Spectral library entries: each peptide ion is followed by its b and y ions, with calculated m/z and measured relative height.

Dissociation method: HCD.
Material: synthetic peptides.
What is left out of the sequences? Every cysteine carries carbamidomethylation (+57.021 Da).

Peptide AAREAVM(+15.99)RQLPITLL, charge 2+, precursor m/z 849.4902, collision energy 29
132.102 (5) [y1];
143.081 (4) [b2];
245.186 (26) [y2];
299.183 (53) [b3];
346.234 (19) [y3];
428.225 (39) [b4];
451.237 (21) [b8(2+)];
499.262 (11) [b5];
515.267 (18) [b9(2+)];
556.370 (100) [y5];
571.809 (43) [b10(2+)];
598.331 (14) [b6];
620.335 (6) [b11(2+)];
669.455 (11) [y6];
676.877 (26) [b12(2+)];
727.401 (31) [b13(2+)];
745.366 (6) [b7];
783.943 (98) [b14(2+)];
797.513 (8) [y7];
901.467 (8) [b8];
953.614 (11) [y8];
1100.650 (6) [y9];
1270.755 (12) [y11];
1399.798 (12) [y12]

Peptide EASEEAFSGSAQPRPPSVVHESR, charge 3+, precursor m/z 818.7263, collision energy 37
175.119 (16) [y1];
201.087 (24) [b2];
262.151 (49) [y2];
288.119 (7) [b3];
391.194 (2) [y3];
417.162 (12) [b4];
504.267 (9) [y9(2+)];
528.253 (4) [y4];
546.204 (4) [b5];
582.318 (3) [y10(2+)];
617.241 (2) [b6];
627.321 (3) [y5];
630.844 (29) [y11(2+)];
694.873 (7) [y12(2+)];
726.389 (2) [y6];
730.392 (10) [y13(2+)];
773.908 (12) [y14(2+)];
802.419 (49) [y15(2+)];
813.421 (2) [y7];
845.935 (100) [y16(2+)];
910.474 (11) [y8];
919.469 (93) [y17(2+)];
954.987 (77) [y18(2+)];
1007.527 (36) [y9];
1019.509 (42) [y19(2+)];
1084.030 (11) [y20(2+)];
1127.546 (18) [y21(2+)]

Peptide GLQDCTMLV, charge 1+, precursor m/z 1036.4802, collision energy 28
171.113 (31) [b2];
299.171 (41) [b3];
414.198 (62) [b4];
675.277 (39) [b6];
806.317 (100) [b7];
919.401 (45) [b8]

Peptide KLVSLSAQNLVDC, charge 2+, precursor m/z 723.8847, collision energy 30
179.048 (44) [y1];
242.186 (2) [b2];
294.075 (100) [y2];
341.255 (10) [b3];
350.224 (1) [b7(2+)];
393.144 (11) [y3];
414.253 (2) [b8(2+)];
428.287 (3) [b4];
471.274 (13) [b9(2+)];
506.228 (2) [y4];
527.816 (10) [b10(2+)];
541.371 (11) [b5];
577.351 (1) [b11(2+)];
620.271 (1) [y5];
628.403 (4) [b6];
634.864 (1) [b12(2+)];
699.440 (5) [b7];
748.329 (1) [y6];
819.367 (1) [y7];
827.499 (7) [b8];
906.399 (1) [y8];
941.541 (15) [b9];
1054.625 (18) [b10];
1106.515 (1) [y10];
1153.694 (21) [b11];
1205.583 (1) [y11];
1268.721 (6) [b12]

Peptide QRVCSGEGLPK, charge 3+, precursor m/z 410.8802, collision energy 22
143.087 (2) [b2(2+)];
147.113 (14) [y1];
192.621 (4) [b3(2+)];
207.639 (2) [y4(2+)];
244.166 (100) [y2];
272.160 (2) [y5(2+)];
272.637 (21) [b4(2+)];
285.167 (14) [b2];
300.671 (4) [y6(2+)];
316.153 (9) [b5(2+)];
344.187 (6) [y7(2+)];
344.663 (5) [b6(2+)];
357.250 (6) [y3];
384.235 (24) [b3];
409.185 (9) [b7(2+)];
414.271 (89) [y4];
424.203 (11) [y8(2+)];
437.695 (6) [b8(2+)];
473.737 (8) [y9(2+)];
494.237 (3) [b9(2+)];
542.764 (2) [b10(2+)];
543.314 (42) [y5];
544.266 (12) [b4];
551.787 (19) [y10(2+)];
600.335 (61) [y6];
631.298 (7) [b5];
687.367 (52) [y7];
817.362 (2) [b7];
847.398 (5) [y8];
874.384 (9) [b8]